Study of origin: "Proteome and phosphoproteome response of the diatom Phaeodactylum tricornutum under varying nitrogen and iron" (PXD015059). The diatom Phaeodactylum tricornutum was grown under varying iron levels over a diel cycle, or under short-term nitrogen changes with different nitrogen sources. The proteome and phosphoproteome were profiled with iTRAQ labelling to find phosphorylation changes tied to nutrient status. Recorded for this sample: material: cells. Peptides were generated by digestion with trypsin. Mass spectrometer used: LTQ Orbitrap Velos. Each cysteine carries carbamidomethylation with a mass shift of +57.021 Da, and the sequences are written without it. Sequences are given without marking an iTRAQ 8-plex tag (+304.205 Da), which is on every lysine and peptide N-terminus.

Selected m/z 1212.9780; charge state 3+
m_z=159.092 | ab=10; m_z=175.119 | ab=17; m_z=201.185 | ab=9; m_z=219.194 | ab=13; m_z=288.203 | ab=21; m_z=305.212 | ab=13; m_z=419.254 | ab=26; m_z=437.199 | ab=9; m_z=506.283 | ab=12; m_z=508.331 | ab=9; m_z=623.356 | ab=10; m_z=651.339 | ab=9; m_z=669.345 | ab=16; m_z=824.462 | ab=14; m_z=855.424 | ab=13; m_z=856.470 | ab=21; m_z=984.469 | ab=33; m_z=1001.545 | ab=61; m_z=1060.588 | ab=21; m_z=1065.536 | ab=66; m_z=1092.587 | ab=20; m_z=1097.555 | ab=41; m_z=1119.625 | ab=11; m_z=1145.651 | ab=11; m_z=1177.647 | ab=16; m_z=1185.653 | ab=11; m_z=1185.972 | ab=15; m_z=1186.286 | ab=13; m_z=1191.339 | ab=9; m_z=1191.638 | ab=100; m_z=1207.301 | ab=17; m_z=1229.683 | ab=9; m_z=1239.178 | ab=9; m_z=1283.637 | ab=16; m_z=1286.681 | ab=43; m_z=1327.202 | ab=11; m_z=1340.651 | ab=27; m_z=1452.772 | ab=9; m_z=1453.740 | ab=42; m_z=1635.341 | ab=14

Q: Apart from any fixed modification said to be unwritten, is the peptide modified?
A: Yes. To report: oxidation on M21.

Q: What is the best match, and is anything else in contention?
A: NSYWELWGLPLFDVKDPASVM(+15.99)FELR, probability 99%

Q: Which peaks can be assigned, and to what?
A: y1+ +R at 175.12, y2+ +L at 288.20, y9+ at 1065.54, y12++ +VKD at 856.47, y16++ at 1092.59, y18++ +GL at 1177.65, y20++ +LW at 1327.20, b1+ +N at 419.25, b2+ +S at 506.28, b3+ +Y at 669.35, b4+ +W at 855.42, b5+ +E at 984.47, b6+ +L at 1097.56, b7+ +W at 1283.64, b8+ +G at 1340.65, b9+ +L at 1453.74, b16++ at 1286.68, y16-CH4SO++ at 1060.59, b3-H2O+ at 651.34, prec-CH4SO+++ at 1191.64, prec-NH3+++ at 1207.30, immonium W at 159.09, whole tag at 305.21

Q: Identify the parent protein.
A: Multifunctional fusion protein (rbcS, A0T0E2), residues 45 to 69.

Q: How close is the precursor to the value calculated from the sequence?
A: Since the calculated m/z is 1212.9722, the error works out to +4.8 ppm.